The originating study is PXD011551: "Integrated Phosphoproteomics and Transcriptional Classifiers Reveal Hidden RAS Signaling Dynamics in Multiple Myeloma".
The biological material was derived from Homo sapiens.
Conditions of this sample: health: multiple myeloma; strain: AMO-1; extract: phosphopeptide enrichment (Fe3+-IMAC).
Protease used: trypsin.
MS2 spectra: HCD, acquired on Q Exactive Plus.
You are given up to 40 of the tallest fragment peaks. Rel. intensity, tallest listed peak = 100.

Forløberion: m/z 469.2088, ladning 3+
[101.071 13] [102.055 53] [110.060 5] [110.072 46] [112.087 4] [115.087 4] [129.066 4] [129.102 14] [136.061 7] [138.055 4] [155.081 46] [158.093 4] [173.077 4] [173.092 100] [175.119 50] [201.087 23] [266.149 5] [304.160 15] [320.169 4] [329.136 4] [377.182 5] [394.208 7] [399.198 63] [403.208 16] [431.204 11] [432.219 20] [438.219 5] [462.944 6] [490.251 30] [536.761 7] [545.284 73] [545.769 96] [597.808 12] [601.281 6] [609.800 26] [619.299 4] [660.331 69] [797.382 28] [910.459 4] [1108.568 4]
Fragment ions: y1 175.119 | y2 304.160 | y3 432.219 | y5 660.331 | y6 797.382 | y6^2+ 399.198 | b2 201.087 | y1-NH3 158.093 | y8-H3PO4^2+ 490.251 | a2 173.092 | Imm-Q 101.071 | Imm-E 102.055 | Imm-H 110.072 | Imm-R-NH3 112.087
Proposed peptide: AEQS(+79.97)LHDLQER (almost certain, 99%)
Molecular formula: C54H89N18O24P; Monoisotopic mass: 1404.6035 Da; Precursor error: +0.8 ppm; Share of listed intensity explained: 57%; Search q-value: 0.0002; From protein: Stromal interaction molecule 1 (STIM1, Q13586); Position in protein: 254-264; Taxon: Homo sapiens; Residues the ladder does not order: A1-E2, Q3-L5, D7-L8